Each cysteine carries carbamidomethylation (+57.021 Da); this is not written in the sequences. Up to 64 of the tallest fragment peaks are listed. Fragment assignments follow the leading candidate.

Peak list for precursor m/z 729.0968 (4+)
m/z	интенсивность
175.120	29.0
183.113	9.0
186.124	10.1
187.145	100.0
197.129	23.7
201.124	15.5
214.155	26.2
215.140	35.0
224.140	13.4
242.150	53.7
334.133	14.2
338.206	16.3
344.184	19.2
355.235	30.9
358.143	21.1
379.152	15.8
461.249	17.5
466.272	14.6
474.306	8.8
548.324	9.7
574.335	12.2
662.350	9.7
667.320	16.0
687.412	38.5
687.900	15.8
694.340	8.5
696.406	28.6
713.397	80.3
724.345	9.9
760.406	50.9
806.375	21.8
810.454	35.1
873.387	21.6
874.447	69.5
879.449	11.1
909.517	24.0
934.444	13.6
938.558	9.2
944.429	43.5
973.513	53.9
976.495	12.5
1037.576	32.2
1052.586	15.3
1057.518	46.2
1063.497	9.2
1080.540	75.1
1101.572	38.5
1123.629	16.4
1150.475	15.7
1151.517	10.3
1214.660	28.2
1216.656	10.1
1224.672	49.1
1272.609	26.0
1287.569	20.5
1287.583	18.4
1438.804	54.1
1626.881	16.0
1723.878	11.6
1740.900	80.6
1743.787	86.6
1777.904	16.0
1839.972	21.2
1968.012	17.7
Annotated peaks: y1 +R = 175.120; y4 +VIS = 474.306; y8 = 934.444; y9 +E = 1063.497; y11 +HS = 1287.569; y15 = 1743.787; b6 = 667.320; b7 +G = 724.345; b9 +YG = 944.429; b10 +L = 1057.518
Ranking:
1) ADHPFVGYGLLPMEVHSEQGCDVISR (prob. 90%)
Protein match: Formate hydrogenlyase subunit HycE (hycE, A0A7H8UGT8); Species: Enterobacter cloacae; Residues the ladder does not order: A1-V6, Y8-G9, P12-V15, H16-S17, Q19-D22, V23-S25

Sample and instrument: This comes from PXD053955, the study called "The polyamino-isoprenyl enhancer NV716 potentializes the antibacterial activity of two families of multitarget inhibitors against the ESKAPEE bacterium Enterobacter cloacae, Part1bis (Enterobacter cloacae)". The sample analysed here came from Enterobacter cloacae. The study tests whether the membrane-permeabilizing enhancer NV716 lets oxadiazolone (OX) and cyclipostin/cyclophostin (CyC) inhibitors act on Enterobacter cloacae. It identifies their protein targets by click-chemistry activity-based protein profiling. Cultures were treated with alkyne probes iBPyneOX or CyC32yne plus NV716, or DMSO plus NV716 as the control. Biotin-clicked proteins were enriched on streptavidin and compared by label-free quantification. Digestion was done with trypsin. These spectra were measured on Q Exactive Plus. The software merged each recognised isotope cluster into one peak at charge 1.